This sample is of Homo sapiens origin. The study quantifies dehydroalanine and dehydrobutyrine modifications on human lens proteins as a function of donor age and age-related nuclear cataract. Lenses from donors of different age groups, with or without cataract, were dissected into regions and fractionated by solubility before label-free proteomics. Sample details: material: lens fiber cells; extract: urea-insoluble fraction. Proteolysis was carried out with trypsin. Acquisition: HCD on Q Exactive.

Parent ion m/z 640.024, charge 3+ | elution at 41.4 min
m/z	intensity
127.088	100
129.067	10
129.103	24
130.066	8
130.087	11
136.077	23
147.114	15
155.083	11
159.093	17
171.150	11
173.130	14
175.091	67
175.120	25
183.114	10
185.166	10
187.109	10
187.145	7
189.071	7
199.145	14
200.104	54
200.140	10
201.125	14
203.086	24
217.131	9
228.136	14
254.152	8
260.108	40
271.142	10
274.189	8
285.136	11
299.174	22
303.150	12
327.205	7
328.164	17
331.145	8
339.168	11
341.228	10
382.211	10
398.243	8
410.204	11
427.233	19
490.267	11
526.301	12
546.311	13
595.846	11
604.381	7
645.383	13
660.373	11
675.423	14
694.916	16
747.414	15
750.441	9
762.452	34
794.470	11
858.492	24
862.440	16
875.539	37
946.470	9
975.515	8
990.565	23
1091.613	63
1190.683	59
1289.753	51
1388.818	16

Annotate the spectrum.
147.11,y1
604.38,y5
675.42,y6
762.45,y7
875.54,y8
990.57,y9
1091.61,y10
546.31,y10(2+)
1190.68,y11
595.85,y11(2+)
1289.75,y12
645.38,y12(2+)
1388.82,y13
694.92,y13(2+)
794.47,y15(2+)
858.49,y17(2+)
203.09,b2
260.11,b3
331.15,b4
129.10,y1-18
130.09,y1-17
175.09,a2
303.15,a4
129.07,GA internal
171.15,VV-28 internal
173.13,VT-28 internal
183.11,VT-18 internal
189.07,MG internal
199.15,VV internal
200.10,AQ internal
200.14,QV-28 internal
201.13,VT internal
228.14,QV internal
271.14,AAQ internal
299.17,AQV internal
327.21,QVV internal
328.16,GAAQ internal
398.24,AQVV internal

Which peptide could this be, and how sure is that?
AMGAAQVVVTDLSATRLSK
ID confidence: secure

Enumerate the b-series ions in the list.
b2, b3 and b4.